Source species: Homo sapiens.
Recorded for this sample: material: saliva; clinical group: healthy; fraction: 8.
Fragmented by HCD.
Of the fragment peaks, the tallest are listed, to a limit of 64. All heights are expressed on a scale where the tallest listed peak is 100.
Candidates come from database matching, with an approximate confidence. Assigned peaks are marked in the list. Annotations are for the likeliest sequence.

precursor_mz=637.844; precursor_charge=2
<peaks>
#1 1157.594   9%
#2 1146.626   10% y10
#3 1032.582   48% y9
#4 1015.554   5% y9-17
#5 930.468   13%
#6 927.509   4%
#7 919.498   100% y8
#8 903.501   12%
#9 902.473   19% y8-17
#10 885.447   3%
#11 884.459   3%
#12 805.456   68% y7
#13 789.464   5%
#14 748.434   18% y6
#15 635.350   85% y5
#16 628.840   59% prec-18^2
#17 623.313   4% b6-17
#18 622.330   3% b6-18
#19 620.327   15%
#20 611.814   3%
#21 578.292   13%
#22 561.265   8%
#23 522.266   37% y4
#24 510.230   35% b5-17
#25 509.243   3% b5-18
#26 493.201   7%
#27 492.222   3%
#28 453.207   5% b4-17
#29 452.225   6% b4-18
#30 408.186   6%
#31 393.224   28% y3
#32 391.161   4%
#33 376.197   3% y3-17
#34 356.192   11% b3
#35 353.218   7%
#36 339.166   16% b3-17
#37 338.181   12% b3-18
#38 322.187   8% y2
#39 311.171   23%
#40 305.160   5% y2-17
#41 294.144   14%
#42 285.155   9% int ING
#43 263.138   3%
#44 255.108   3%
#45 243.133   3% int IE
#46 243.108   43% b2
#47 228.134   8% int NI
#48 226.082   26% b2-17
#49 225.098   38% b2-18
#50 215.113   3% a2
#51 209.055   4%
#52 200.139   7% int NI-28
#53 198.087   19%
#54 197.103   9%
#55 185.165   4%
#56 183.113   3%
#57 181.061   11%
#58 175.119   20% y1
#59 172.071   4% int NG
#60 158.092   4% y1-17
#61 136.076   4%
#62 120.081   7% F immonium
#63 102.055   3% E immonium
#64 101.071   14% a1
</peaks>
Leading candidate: QNINGIIEAFR
Match probability: 99%
Also possible: none
Molecular formula: C56H91N17O17